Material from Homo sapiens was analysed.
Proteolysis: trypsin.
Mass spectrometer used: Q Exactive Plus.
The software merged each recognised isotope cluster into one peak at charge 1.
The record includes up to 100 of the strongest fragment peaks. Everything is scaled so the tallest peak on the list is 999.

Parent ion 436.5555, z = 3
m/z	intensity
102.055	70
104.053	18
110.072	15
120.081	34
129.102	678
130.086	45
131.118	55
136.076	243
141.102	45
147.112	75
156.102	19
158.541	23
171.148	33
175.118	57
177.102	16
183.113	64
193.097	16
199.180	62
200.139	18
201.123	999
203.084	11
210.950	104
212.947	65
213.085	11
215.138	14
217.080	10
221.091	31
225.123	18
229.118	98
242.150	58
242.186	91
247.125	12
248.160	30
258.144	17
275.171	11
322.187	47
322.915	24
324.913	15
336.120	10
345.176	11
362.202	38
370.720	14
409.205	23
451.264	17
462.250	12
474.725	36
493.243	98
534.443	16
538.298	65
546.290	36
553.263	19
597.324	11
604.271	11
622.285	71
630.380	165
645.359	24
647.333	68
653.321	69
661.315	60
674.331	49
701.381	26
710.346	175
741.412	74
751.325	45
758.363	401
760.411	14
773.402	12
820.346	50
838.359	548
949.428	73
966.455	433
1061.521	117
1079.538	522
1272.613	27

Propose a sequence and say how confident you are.
DLIKSEEMNTK
Estimated probability: 0.99
Runners-up: none

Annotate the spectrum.
Imm-E 102.055
Imm-M 104.053
y1-H2O 129.102
y1-NH3 130.086
y1 147.112
a2 201.123
int(SE) 217.080
b2 229.118
int(IK) 242.186
y4^2+ 247.125
y2 248.160
y3-NH3 345.176
y3 362.202
y8-H2O^2+ 474.725
y4 493.243
y5-H2O 604.271
y5 622.285
y6 751.325
y7-H2O 820.346
y7 838.359
y8-NH3 949.428
y8 966.455
y9-H2O 1061.521
y9 1079.538